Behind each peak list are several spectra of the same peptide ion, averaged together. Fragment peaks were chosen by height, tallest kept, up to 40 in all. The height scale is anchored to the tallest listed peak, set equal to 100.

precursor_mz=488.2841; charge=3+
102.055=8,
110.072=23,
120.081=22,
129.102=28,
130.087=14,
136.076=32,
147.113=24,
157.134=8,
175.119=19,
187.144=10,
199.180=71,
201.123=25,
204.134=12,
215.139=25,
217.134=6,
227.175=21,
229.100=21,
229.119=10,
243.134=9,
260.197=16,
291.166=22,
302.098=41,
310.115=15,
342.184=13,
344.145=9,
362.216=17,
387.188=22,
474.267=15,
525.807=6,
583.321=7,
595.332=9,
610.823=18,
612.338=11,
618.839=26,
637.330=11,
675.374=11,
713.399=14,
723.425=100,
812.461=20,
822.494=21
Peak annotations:
110.072	immonium H
129.102	y1-H2O
130.087	y1-NH3
147.113	y1
199.180	a2
201.123	internal DI-CO
227.175	b2
229.119	internal DI
302.098	internal ADD
344.145	internal DDI
362.216	y6^2
525.807	y9^2
583.321	y10^2
618.839	y11^2
675.374	y12^2
723.425	y6
822.494	y7
Proposed sequence: LLADDIVPSRHVK [99%]
Modifications: none
Molecular formula: C65H111N19O19
Matched intensity: 56%
Taxon: Escherichia coli

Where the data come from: Species: Escherichia coli. Which fragmentation method? HCD.